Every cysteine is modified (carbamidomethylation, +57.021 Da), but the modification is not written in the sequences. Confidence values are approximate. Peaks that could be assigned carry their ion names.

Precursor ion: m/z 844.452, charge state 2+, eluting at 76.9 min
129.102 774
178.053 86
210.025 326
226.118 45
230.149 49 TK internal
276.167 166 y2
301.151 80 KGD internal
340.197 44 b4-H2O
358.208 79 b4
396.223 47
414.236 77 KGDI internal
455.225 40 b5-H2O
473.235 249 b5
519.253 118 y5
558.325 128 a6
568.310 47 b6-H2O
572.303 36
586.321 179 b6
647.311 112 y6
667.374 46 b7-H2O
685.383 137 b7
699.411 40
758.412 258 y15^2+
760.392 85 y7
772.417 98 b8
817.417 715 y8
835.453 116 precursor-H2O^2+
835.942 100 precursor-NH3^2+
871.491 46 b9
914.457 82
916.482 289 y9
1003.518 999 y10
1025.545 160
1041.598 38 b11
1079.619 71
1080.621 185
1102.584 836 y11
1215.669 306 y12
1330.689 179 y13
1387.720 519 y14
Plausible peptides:
1) ATKGDIVSVGLQGGETR | 0.99
PTMs: none
Backbone bonds with an ion: 12 of 16
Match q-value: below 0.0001
Neutral mass: 1686.889 Da
Residues the ladder does not order: A1-T2, G13-E15, T16-R17

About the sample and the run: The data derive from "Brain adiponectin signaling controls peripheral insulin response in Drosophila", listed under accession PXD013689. The sample was taken from Drosophila melanogaster. Proteins were subjected to digestion with trypsin. Measured on Q Exactive.